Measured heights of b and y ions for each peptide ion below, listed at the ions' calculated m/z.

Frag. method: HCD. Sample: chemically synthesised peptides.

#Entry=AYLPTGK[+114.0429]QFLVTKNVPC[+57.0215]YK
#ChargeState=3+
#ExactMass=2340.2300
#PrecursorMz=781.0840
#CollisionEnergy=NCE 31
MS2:
997.530, Intensität 100 = y16(2+)
235.108, Intensität 74 = b2
567.260, Intensität 52 = y4
1009.514, Intensität 21 = y8
780.371, Intensität 20 = y6
949.004, Intensität 17 = y15(2+)
898.480, Intensität 12 = y14(2+)
1054.072, Intensität 12 = y17(2+)
147.113, Intensität 11 = y1
666.328, Intensität 10 = y5
908.466, Intensität 9 = y7
310.176, Intensität 8 = y2
348.192, Intensität 8 = b3
505.260, Intensität 8 = y8(2+)
748.900, Intensität 8 = y12(2+)
1108.582, Intensität 8 = y9
470.207, Intensität 6 = y3
1221.666, Intensität 6 = y10
1368.734, Intensität 4 = y11

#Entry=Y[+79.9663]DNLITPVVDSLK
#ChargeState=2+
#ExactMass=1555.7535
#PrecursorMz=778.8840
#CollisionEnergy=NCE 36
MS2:
858.493, Intensität 100 = y8
757.445, Intensität 82 = y7
586.191, Intensität 63 = b4
473.107, Intensität 49 = b3
359.064, Intensität 45 = b2
971.577, Intensität 41 = y9
462.256, Intensität 32 = y4
561.324, Intensität 31 = y5
347.229, Intensität 24 = y3
147.113, Intensität 12 = y1
1084.661, Intensität 9 = y10
260.197, Intensität 8 = y2
660.393, Intensität 6 = y6
379.226, Intensität 3 = y7(2+)
1198.704, Intensität 2 = y11

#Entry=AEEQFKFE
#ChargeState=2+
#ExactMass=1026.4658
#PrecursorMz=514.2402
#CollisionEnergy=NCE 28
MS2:
201.087, Intensität 100 = b2
570.292, Intensität 52 = y4
827.393, Intensität 52 = y6
423.224, Intensität 44 = y3
295.129, Intensität 31 = y2
148.060, Intensität 21 = y1
698.351, Intensität 16 = y5
330.130, Intensität 14 = b3
458.188, Intensität 6 = b4
605.257, Intensität 6 = b5
414.200, Intensität 5 = y6(2+)

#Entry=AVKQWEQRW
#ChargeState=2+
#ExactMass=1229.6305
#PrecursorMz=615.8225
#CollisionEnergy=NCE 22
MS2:
530.770, Intensität 100 = y7(2+)
932.437, Intensität 42 = y6
804.379, Intensität 31 = y5
513.778, Intensität 26 = b8(2+)
489.257, Intensität 17 = y3
427.266, Intensität 16 = b4
618.299, Intensität 14 = y4
1060.532, Intensität 10 = y7
580.304, Intensität 9 = y8(2+)
742.388, Intensität 9 = b6
299.208, Intensität 7 = b3
205.097, Intensität 6 = y1
361.198, Intensität 6 = y2
613.346, Intensität 6 = b5
171.113, Intensität 5 = b2
870.447, Intensität 2 = b7
466.722, Intensität 1 = y6(2+)

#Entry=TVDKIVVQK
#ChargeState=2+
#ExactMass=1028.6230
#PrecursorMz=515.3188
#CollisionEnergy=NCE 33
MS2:
829.514, Intensität 100 = y7
201.123, Intensität 40 = b2
147.113, Intensität 37 = y1
586.392, Intensität 37 = y5
473.308, Intensität 36 = y4
374.240, Intensität 33 = y3
415.261, Intensität 30 = y7(2+)
656.398, Intensität 29 = b6
557.329, Intensität 25 = b5
275.171, Intensität 23 = y2
714.487, Intensität 23 = y6
755.466, Intensität 20 = b7
464.795, Intensität 17 = y8(2+)
316.150, Intensität 14 = b3
357.747, Intensität 9 = y6(2+)
444.245, Intensität 9 = b4
883.525, Intensität 4 = b8
928.583, Intensität 4 = y8
442.266, Intensität 3 = b8(2+)
328.703, Intensität 1 = b6(2+)

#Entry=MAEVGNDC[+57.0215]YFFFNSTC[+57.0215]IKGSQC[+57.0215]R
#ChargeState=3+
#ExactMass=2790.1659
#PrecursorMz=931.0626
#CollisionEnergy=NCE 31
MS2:
332.127, Intensität 100 = b3
607.262, Intensität 65 = y5
1180.996, Intensität 53 = y19(2+)
203.085, Intensität 49 = b2
876.403, Intensität 44 = y14(2+)
802.869, Intensität 38 = y13(2+)
729.335, Intensität 36 = y12(2+)
735.357, Intensität 30 = y6
957.935, Intensität 29 = y15(2+)
1310.594, Intensität 27 = y11
1008.471, Intensität 22 = y8
1037.950, Intensität 21 = y16(2+)
1109.519, Intensität 21 = y9
1604.731, Intensität 21 = y13
1457.662, Intensität 20 = y12
655.801, Intensität 18 = y11(2+)
1095.464, Intensität 17 = y17(2+)
1152.485, Intensität 17 = y18(2+)
1196.551, Intensität 15 = y10
1230.530, Intensität 15 = y20(2+)
848.441, Intensität 10 = y7
175.119, Intensität 8 = y1
335.150, Intensität 8 = y2

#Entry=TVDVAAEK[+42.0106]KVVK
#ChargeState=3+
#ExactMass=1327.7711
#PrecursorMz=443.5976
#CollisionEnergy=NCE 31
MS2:
173.128, Intensität 100 = y3(2+)
457.787, Intensität 26 = y8(2+)
914.567, Intensität 22 = y8
843.530, Intensität 19 = y7
564.835, Intensität 16 = y10(2+)
201.123, Intensität 13 = b2
772.493, Intensität 12 = y6
422.269, Intensität 11 = y7(2+)
147.113, Intensität 10 = y1
643.450, Intensität 9 = y5
507.321, Intensität 7 = y9(2+)
246.181, Intensität 5 = y2
473.345, Intensität 5 = y4
316.150, Intensität 4 = b3
345.250, Intensität 3 = y3
614.369, Intensität 3 = y11(2+)
386.750, Intensität 2 = y6(2+)
322.229, Intensität 1 = y5(2+)

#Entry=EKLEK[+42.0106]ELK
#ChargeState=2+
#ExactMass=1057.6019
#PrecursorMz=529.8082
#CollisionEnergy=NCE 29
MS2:
801.472, Intensität 100 = y6
688.388, Intensität 45 = y5
465.287, Intensität 29 = y7(2+)
559.345, Intensität 29 = y4
260.197, Intensität 26 = y2
147.113, Intensität 21 = y1
371.229, Intensität 16 = b3
670.377, Intensität 8 = b5
389.239, Intensität 7 = y3
799.420, Intensität 7 = b6
258.145, Intensität 5 = b2
912.504, Intensität 5 = b7
401.239, Intensität 3 = y6(2+)
500.271, Intensität 2 = b4
929.567, Intensität 1 = y7

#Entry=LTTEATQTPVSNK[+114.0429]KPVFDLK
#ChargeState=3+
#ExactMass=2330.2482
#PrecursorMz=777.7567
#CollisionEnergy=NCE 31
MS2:
743.425, Intensität 100 = y12(2+)
944.020, Intensität 81 = y16(2+)
908.502, Intensität 74 = y15(2+)
793.949, Intensität 69 = y13(2+)
718.413, Intensität 47 = y6
1059.066, Intensität 45 = y18(2+)
260.197, Intensität 42 = y2
1008.542, Intensität 37 = y17(2+)
215.139, Intensität 27 = b2
1485.842, Intensität 26 = y12
857.978, Intensität 23 = y14(2+)
645.364, Intensität 16 = y10(2+)
1109.589, Intensität 16 = y19(2+)
1289.721, Intensität 14 = y10
846.508, Intensität 13 = y7
147.113, Intensität 12 = y1
522.292, Intensität 12 = y4
445.229, Intensität 11 = b4
745.373, Intensität 9 = b7
375.224, Intensität 7 = y3
1202.689, Intensität 6 = y9

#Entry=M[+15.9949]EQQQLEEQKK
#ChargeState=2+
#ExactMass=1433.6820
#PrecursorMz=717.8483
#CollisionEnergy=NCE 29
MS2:
902.494, Intensität 100 = y7
1030.553, Intensität 85 = y8
661.352, Intensität 83 = y5
405.144, Intensität 80 = b3
774.436, Intensität 74 = y6
277.085, Intensität 68 = b2
147.113, Intensität 55 = y1
532.309, Intensität 34 = y4
275.208, Intensität 32 = y2
533.202, Intensität 31 = b4
579.809, Intensität 31 = y9(2+)
1158.611, Intensität 31 = y9
403.266, Intensität 25 = y3